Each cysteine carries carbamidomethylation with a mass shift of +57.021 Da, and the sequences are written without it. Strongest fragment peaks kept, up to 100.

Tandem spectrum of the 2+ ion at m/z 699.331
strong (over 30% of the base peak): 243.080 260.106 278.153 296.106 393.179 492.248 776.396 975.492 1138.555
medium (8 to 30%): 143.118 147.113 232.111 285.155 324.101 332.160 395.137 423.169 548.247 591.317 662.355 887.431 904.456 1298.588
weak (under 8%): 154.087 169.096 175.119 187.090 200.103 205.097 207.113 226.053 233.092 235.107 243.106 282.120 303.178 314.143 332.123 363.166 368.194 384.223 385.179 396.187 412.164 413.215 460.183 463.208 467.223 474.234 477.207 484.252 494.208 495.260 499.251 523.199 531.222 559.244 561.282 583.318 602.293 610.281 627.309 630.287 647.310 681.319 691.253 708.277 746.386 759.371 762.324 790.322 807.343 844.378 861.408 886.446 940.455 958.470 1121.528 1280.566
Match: VCYAQNAVVDMK (99%)
Molecular formula: C59H96N16O19S2; Theoretical neutral mass: 1396.6479 Da; Explained intensity: 80%; Bond coverage: 11 of 11; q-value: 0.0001; Organism: Caenorhabditis elegans
Ion assignments: b2 260.106, y10 1138.555, y9 975.492, y2 278.153, y4 492.248, y3 393.179, int CY-CO 296.106, y7 776.396, y8 904.456, a2 232.111, y8-NH3 887.431, b3 423.169, y5 591.317, int CYA 395.137, y1 147.113, y6 662.355, int CY 324.101, int NAV 285.155, y11 1298.588, int AQN 314.143, int YAQ 363.166, int YA 235.107, int QNAV 413.215, b4 494.208, int YA-CO 207.113, y11-H2O 1280.566, y8-H2O 886.446, b7 807.343, b7-NH3 790.322, int NAVV 384.223, int CYAQ 523.199, int AQ 200.103, y10-NH3 1121.528, y9-NH3 958.470, int YAQN 477.207, y7-NH3 759.371, y4-H2O 474.234

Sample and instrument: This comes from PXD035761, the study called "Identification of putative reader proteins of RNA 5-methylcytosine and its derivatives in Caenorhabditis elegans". Taxon: Caenorhabditis elegans. The sample: material: whole worm lysate, RNA bait pulldown; time: gravid adult; medium: NGM plates with E. coli HB101. The enzyme used for digestion was trypsin. The data come from Q Exactive. The software merged each recognised isotope cluster into one peak at charge 1.